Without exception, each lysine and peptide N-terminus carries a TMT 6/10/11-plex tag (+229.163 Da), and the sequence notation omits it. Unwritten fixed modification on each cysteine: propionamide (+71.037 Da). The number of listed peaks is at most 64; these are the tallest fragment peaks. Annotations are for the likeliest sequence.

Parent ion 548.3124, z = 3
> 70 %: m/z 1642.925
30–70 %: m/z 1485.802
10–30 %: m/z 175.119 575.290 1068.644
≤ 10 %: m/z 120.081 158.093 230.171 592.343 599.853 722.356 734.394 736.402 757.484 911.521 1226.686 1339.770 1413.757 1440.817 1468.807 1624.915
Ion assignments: imm(F) = 120.081; y1-NH3 = 158.093; y1 = 175.119; whole tag = 230.171; b3 = 575.290; y7 2+ = 592.343; b4 = 722.356; y4-NH3 = 757.484; y6 = 1068.644; b6 = 1226.686; b7 = 1339.770; a8 = 1440.817; b8 = 1468.807; precursor = 1642.925
Best candidate: TEDFFKLER [99%]
Modifications: only the fixed ones | Monoisotopic mass: 1641.9132 Da | Mass error: +1.3 ppm | Share of listed intensity explained: 80% | Bond coverage: 6 of 8 | Neutral mass: 1641.915 Da | Order not shown by the fragments: T1-E2, F5-K6

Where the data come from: The sample analysed here came from Mus musculus. Recorded for this sample: material: brain myelin; mixed conditions: wild type and FA2H knockout at 6, 13 and 17 months. Protease used: trypsin. Analysis was carried out on LTQ Orbitrap Velos. Peaks come from MaxQuant's processed lists, in which most multiply charged fragments are given as 1+.